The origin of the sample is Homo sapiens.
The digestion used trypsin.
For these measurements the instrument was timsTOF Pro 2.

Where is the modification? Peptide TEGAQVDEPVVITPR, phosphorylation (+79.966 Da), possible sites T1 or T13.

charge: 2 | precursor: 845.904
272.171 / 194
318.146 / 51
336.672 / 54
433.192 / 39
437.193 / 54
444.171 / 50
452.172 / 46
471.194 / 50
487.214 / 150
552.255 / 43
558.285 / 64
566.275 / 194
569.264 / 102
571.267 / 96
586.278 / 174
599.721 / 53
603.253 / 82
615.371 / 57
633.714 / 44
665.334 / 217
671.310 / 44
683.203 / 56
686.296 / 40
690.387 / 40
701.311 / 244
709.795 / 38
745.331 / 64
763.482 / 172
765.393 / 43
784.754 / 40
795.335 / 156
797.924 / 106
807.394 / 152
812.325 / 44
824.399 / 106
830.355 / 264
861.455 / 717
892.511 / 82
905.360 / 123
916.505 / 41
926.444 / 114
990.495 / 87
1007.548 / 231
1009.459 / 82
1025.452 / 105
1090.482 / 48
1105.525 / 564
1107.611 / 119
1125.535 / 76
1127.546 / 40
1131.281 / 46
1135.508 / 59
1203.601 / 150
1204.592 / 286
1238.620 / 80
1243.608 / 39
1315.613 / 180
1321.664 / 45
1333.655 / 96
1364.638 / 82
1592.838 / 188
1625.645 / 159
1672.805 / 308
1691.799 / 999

T13 is the site: TEGAQVDEPVVIT(+79.97)PR. T13 fits y7 at 861.455, y9 at 1105.525 and y10 at 1204.592; the alternative, T1, fails to.

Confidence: 0.99
Peak identities: y2 = 272.171, b5 = 487.214, a6 = 558.285, y4 = 566.275, b6 = 586.278, y5 = 665.334, b7 = 701.311, y7-98 = 763.482, b8 = 830.355, y7 = 861.455, y8-98 = 892.511, y8 = 990.495, y9-98 = 1007.548, y9 = 1105.525, b11 = 1125.535, y10 = 1204.592, b12 = 1238.620, y11-17 = 1315.613, b13-98 = 1321.664